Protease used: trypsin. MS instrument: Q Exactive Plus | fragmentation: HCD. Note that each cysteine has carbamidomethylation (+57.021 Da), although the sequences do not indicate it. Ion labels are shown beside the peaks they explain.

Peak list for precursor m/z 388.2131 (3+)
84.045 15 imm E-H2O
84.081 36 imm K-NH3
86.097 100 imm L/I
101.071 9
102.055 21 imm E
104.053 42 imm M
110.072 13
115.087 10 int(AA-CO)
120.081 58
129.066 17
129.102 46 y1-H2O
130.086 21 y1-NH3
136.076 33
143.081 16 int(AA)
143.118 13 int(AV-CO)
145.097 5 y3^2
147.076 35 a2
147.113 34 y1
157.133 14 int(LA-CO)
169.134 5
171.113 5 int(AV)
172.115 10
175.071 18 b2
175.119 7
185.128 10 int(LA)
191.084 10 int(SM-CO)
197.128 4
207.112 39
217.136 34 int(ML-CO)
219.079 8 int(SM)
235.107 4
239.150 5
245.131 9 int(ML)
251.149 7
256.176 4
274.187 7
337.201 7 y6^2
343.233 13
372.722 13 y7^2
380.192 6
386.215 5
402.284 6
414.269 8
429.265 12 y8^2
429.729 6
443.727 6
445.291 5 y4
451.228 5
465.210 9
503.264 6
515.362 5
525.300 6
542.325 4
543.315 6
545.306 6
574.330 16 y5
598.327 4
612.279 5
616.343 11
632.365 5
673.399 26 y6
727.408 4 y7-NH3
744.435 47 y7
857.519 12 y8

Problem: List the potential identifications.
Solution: SSMLAVERAAK - very strong